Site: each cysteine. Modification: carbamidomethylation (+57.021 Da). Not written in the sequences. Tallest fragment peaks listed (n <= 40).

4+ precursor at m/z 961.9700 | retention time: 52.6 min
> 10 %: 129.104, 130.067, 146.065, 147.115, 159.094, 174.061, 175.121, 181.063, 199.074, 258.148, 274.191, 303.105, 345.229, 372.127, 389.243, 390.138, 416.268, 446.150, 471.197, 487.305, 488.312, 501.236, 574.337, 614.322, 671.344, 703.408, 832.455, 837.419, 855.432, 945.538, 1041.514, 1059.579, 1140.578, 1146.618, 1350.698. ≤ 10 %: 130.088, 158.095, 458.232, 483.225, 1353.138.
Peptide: VESIQDSPLPKKAEGDLGPSWVCGFSNLESQVLEK as its M+1 isotope
Estimated confidence: 0.70
Other possibilities: VESIQ[Deamidated]DSPLPKKAEGDLGPSWVCGFSNLESQVLEK, probability 0.20
Protein match: Tubulin-specific chaperone C (TBCC, Q15814); Location: 162-196; Protein's organism: Homo sapiens; Neutral mass: 3843.851 Da (M+1 peak)
Identified fragments (best match): 832.455 y_7+, 703.408 y_6+, 159.094 Imm-W, 1146.618 y_10+, 488.312 y_4+, 389.243 y_3+, 945.538 y_8+, 129.104 y_1-H2O+, 258.148 y_2-H2O+, 1059.579 y_9+, 1350.698 y_12+, 147.115 y_1+, 130.067 y_2-NH3++, 130.088 y_1-NH3+, 458.232 ESIQ internal

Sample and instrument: Sample from Homo sapiens. Note that fragmentation was by HCD.